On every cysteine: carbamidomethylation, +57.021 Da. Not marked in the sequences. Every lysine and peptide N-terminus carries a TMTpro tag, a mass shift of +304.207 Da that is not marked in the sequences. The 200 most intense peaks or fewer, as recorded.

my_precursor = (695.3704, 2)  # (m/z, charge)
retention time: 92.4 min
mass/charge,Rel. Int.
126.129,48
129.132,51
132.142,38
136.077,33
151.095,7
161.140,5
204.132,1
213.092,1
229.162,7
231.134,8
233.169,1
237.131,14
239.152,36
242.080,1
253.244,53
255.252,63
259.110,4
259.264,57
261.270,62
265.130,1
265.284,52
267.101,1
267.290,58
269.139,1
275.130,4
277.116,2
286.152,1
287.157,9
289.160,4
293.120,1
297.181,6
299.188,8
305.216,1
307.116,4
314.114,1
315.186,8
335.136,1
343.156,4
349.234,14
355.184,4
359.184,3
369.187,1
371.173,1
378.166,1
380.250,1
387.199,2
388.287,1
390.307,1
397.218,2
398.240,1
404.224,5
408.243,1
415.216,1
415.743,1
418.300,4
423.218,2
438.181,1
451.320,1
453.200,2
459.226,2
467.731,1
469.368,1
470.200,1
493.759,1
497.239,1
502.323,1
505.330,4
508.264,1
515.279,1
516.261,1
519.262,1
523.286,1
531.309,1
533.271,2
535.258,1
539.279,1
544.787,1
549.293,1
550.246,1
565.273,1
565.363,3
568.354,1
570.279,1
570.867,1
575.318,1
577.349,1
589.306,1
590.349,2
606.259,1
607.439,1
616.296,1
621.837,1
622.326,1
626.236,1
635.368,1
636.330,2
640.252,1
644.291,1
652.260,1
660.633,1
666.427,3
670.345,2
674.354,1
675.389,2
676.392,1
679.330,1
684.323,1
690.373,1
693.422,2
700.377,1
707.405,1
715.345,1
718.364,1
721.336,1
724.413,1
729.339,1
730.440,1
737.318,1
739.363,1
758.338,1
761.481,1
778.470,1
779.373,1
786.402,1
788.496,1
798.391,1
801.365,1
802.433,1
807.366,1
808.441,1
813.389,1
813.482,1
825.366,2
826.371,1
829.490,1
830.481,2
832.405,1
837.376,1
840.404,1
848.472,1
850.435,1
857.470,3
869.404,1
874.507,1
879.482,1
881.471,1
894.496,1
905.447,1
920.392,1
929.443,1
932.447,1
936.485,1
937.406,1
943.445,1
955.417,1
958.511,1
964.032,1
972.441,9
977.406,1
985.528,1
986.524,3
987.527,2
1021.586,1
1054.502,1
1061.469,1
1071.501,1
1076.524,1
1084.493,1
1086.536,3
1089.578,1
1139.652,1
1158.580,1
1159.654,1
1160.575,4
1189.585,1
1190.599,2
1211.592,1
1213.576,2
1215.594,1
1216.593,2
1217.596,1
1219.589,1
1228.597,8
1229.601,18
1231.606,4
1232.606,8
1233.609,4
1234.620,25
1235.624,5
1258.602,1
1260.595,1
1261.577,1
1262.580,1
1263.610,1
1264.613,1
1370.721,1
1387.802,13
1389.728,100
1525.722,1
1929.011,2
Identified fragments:
- y(3) +TQR, 404.224
- y(4) +E, 533.271
- y(6) +EY, 825.366
- y(7) +F, 972.441
- b(1) +I, 418.300
- b(2) +F, 565.363
- b(4) +EY, 857.470
- b(5) +E, 986.524
- y(2)-NH3, 286.152
- y(3)-NH3, 387.199
- y(6)-H2O, 807.366
- y(7)-NH3, 955.417
- a(1), 390.307
- a(3), 666.427
- prec, 1389.728
- Imm-Y, 136.077
- intact tag, 305.216
- tag reporter, 126.129
- tag reporter, 129.132
- tag reporter, 132.142
- y(6) iso1, 826.371
- b(5) iso1, 987.527
Candidate peptides:
- IFEYETQR (prob. 0.90)
Cleavages seen: 4 of 7
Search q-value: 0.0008
Taxon: Cricetulus griseus
Precursor neutral mass: 1388.726 Da
Stretches of unproven order: E3-Y4, T6-R8

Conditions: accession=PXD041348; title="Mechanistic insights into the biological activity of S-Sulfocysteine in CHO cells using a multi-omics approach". Source species: Cricetulus griseus. Experimental condition: run type: fraction series; strain: CHO-K1 GS; material: cells; extract: tryptic peptides, high pH reversed-phase fraction; fraction: fraction 2. Proteins were proteolysed with trypsin. Instrument | timsTOF Pro.